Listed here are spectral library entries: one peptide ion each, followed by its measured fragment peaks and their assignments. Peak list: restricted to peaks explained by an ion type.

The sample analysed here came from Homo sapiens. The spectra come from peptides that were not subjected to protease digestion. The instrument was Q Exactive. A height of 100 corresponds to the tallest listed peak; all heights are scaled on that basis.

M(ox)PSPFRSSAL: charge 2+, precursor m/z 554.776
120.080 / 2% <Imm-F>
132.102 / 11% <y1>
157.097 / 2% <internal PS-CO>
181.097 / 22% <b2-CH4SO>
185.092 / 3% <internal PS>
203.139 / 5% <y2>
217.100 / 6% <a2>
245.095 / 30% <b2>
268.129 / 7% <b3-CH4SO>
332.127 / 9% <b3>
533.307 / 4% <y5>
646.327 / 3% <internal PFRSSA>
680.370 / 7% <y6>
777.424 / 100% <y7>
846.447 / 20% <y8-H2O>
864.457 / 50% <y8>
906.417 / 4% <b8>
913.451 / 6% <b9-CH4SO>
959.442 / 4% <b9-H2O>
961.511 / 45% <y9>
977.447 / 17% <b9>
Confidence: very high, 99%

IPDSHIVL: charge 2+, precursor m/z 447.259
132.102 / 6% <y1>
183.149 / 4% <a2>
211.144 / 3% <b2>
213.160 / 2% <y2-H2O>
225.099 / 2% <internal SH>
231.170 / 10% <y2>
251.150 / 3% <internal HI>
338.181 / 4% <internal SHI>
340.125 / 3% <internal DSH>
437.178 / 27% <internal PDSH>
453.209 / 6% <internal DSHI>
522.267 / 21% <a5>
532.253 / 6% <b5-H2O>
550.261 / 100% <b5>
568.346 / 3% <y5>
635.348 / 6% <a6>
649.330 / 51% <internal PDSHIV>
663.346 / 24% <b6>
683.369 / 4% <y6>
762.418 / 8% <b7>
780.423 / 59% <y7>
Confidence: very high, 99%